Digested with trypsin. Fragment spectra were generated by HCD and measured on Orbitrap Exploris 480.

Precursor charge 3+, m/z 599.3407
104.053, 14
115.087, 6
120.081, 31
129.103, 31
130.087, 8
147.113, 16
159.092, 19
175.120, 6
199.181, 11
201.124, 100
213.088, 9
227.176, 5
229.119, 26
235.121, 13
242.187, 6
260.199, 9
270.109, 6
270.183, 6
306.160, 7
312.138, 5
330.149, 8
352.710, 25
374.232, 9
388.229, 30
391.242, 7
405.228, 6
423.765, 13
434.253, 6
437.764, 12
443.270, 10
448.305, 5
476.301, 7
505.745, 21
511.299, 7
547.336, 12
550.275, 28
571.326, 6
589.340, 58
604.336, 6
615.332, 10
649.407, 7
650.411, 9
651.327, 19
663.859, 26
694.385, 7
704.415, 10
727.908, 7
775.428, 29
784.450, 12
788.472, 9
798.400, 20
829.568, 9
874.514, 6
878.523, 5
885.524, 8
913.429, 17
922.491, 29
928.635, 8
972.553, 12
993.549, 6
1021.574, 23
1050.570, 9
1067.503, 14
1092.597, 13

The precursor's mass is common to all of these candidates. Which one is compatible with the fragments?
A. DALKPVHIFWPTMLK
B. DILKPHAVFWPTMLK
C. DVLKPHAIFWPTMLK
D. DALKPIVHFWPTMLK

B, DILKPHAVFWPTMLK. Totals of matched b and y ions: 11 for A, 19 for B, 11 for C and 11 for D.

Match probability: 0.99
Fragment annotation:
- Imm-M, 104.053
- Imm-F, 120.081
- y1-H2O, 129.103
- y1-NH3, 130.087
- y1, 147.113
- Imm-W, 159.092
- int IL-CO, 199.181
- a2, 201.124
- int IL, 227.176
- b2, 229.119
- int PH, 235.121
- y2-H2O, 242.187
- y2, 260.199
- int PHA, 306.160
- int PTM-H2O, 312.138
- int PTM, 330.149
- b6++, 352.710
- b7++, 388.229
- y3, 391.242
- int PHAV, 405.228
- int KPHA, 434.253
- b8++, 437.764
- int LKPH, 476.301
- b9++, 511.299
- y5-H2O, 571.326
- y5, 589.340
- b10++, 604.336
- y10++, 615.332
- y11++, 663.859
- b12-H2O++, 694.385
- b6, 704.415
- y12++, 727.908
- y6, 775.428
- y13++, 784.450
- b8, 874.514
- y7, 922.491
- y9, 1092.597